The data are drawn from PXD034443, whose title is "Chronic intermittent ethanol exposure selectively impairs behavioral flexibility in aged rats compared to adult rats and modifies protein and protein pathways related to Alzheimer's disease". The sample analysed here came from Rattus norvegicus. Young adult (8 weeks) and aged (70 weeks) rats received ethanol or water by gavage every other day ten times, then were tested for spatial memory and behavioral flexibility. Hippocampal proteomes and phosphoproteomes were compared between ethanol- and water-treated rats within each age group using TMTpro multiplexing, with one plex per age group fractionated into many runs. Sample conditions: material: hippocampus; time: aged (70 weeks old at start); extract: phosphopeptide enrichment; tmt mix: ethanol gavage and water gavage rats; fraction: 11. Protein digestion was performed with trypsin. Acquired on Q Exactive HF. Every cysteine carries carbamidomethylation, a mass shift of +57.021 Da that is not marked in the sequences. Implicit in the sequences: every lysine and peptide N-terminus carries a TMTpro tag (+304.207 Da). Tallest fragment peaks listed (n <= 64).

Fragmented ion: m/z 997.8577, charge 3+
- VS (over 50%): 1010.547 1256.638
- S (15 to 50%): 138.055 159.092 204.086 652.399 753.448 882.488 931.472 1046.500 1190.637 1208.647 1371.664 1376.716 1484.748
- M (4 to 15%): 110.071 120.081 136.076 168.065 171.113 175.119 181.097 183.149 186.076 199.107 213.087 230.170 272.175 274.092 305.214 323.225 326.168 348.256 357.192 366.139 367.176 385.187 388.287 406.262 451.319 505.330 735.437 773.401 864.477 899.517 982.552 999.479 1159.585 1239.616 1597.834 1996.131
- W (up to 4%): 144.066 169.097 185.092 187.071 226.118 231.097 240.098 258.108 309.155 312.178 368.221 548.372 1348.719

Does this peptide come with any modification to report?
Negative.

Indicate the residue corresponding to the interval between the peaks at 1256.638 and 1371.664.
A difference of 115.026 is observed; it matches aspartate (D), residue mass 115.027.

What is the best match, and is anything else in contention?
TVFTEQPTWIIDPIDGTTNFVHR (99%)

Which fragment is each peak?
* 110.071 = imm. H
* 120.081 = imm. F
* 159.092 = imm. W
* 171.113 = internal PT-CO
* 175.119 = y1
* 181.097 = internal PT-H2O
* 185.092 = internal DP-CO
* 199.107 = internal PT
* 213.087 = internal DP
* 226.118 = internal QP
* 231.097 = internal TE
* 240.098 = internal EQ-H2O
* 258.108 = internal EQ
* 305.214 = intact tag
* 312.178 = y2
* 326.168 = internal IDP
* 367.176 = internal PTW-H2O
* 385.187 = internal PTW
* 406.262 = b1
* 505.330 = b2
* 652.399 = b3
* 735.437 = b4-H2O
* 753.448 = b4
* 773.401 = y6
* 864.477 = b5-H2O
* 882.488 = b5
* 931.472 = y8
* 982.552 = a6
* 1010.547 = b6
* 1046.500 = y9
* 1159.585 = y10
* 1190.637 = b8-H2O
* 1208.647 = b8
* 1239.616 = y11-NH3
* 1256.638 = y11
* 1371.664 = y12
* 1376.716 = b9-H2O
* 1484.748 = y13
* 1597.834 = y14

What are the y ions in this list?
y1, y2, y6, y8, y9, y10, y11, y12, y13 and y14.

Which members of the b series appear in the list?
b1, b2, b3, b4, b5, b6 and b8.

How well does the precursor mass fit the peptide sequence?
Using the theoretical m/z of 997.8560, one obtains an error of +1.7 ppm.